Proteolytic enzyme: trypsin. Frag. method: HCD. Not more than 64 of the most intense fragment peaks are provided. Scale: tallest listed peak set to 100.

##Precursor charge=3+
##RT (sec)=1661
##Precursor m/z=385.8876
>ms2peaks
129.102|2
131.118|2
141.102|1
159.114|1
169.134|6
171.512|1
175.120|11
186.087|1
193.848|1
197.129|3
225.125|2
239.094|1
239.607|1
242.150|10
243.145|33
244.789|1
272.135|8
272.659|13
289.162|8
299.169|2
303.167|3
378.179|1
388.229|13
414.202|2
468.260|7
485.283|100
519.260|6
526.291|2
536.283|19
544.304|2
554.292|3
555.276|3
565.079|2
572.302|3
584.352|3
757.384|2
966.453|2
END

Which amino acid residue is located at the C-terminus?
That is arginine (R).

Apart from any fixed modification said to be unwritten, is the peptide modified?
The answer is no.

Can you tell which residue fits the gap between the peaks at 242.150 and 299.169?
The spacing of 57.019 matches glycine (G), whose residue mass is 57.021.

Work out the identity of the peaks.
y1 175.120, y2 289.162, y3 388.229, y4 485.283, y4++ 243.145, y5 584.352, b2 242.150, b3 299.169, b6 572.302, y2-NH3 272.135, y4-NH3 468.260, b2-NH3 225.125, b6-H2O 554.292, b6-NH3 555.276, int VP-CO 169.134, int QG 186.087, int VP 197.129

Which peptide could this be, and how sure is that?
{"LQGSSVVPVNR": "99%"}

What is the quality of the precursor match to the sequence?
The error is +0.2 ppm, given a calculated m/z of 385.8875.